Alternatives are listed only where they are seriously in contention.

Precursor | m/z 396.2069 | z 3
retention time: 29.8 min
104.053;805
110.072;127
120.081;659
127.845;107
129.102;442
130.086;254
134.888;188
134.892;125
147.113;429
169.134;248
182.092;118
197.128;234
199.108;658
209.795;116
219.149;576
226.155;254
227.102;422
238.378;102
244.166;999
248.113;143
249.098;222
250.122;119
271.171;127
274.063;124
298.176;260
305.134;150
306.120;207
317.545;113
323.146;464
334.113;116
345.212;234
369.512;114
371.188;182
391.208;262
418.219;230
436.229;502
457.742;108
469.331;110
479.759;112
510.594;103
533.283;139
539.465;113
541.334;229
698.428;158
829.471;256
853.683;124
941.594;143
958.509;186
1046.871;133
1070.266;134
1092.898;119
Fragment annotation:
147.113  y1
244.166  y2
698.428  y6
829.471  y7
958.509  y8
479.759  y8^2
129.102  y1-H2O
130.086  y1-NH3
226.155  y2-H2O
298.176  y3-NH3
104.053  M immonium
Shortlist:
  MPEMNIRAPK 99%
Modified residues: none | Precursor mass error: -0.8 ppm | Source protein: AHNAK nucleoprotein (Ahnak, E9Q616) | Taxon: Mus musculus | Order not shown by the fragments: M1-P2, N5-A8

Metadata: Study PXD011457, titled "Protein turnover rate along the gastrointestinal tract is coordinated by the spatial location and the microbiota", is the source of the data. Species of origin: Mus musculus. Experimental condition: treatment: germ-free. Proteolysis was carried out with trypsin. Fragmentation technique: HCD.